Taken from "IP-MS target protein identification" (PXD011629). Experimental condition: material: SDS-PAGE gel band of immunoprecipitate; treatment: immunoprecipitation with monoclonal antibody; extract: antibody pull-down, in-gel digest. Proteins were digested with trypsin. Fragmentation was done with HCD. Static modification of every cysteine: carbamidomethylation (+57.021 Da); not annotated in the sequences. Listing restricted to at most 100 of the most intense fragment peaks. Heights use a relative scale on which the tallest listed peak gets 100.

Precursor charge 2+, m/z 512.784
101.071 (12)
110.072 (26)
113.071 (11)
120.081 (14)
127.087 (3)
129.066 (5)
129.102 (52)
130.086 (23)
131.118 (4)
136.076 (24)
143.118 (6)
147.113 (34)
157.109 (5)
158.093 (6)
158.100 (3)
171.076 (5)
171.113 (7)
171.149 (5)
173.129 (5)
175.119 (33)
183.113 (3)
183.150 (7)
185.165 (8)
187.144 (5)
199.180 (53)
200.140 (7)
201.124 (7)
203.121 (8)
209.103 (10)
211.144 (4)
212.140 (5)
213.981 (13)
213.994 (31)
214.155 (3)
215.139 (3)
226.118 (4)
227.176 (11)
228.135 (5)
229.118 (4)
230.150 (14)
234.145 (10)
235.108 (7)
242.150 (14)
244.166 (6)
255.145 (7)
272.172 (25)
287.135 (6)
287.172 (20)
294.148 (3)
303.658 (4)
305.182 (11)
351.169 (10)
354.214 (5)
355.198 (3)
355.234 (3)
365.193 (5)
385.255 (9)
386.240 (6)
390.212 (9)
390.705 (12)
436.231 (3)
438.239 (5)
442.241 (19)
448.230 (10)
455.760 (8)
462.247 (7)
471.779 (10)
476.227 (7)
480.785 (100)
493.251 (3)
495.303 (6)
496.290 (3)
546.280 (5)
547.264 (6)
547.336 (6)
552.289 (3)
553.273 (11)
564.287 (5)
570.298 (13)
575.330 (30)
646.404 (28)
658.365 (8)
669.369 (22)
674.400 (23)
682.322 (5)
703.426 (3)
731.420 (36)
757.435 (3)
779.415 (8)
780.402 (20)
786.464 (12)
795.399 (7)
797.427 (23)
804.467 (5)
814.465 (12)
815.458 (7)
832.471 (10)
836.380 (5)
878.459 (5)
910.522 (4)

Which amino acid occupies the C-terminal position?
Lysine, symbol K.

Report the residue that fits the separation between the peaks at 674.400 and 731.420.
The gap comes to 57.020. The residue that fits is glycine (G), residue mass 57.021.

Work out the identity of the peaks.
- y1 +K, 147.113
- y2 +M[Oxidation], 294.148
- y3 +G, 351.169
- b4, 462.247
- b5 +L, 575.330
- b6 +V, 674.400
- b7 +G, 731.420
- b8 +M[Oxidation], 878.459
- y1-H2O, 129.102
- y1-NH3, 130.086
- y2-CH4SO, 230.150
- y3-CH4SO, 287.172
- y4-CH4SO, 386.240
- y8-CH4SO, 804.467
- a5, 547.336
- a6, 646.404
- a7, 703.426
- p-CH4SO++, 480.785
- imm(F), 120.081

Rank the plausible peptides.
RGFTLVGM[Oxidation]K, probability 0.99

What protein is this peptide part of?
Nucleoside diphosphate kinase, mitochondrial (NME4, O00746, Homo sapiens), residues 64 to 72.

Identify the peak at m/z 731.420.
m/z 731.420 is identified as b7, representing the first 7 residues (RGFTLVG), charge 1+.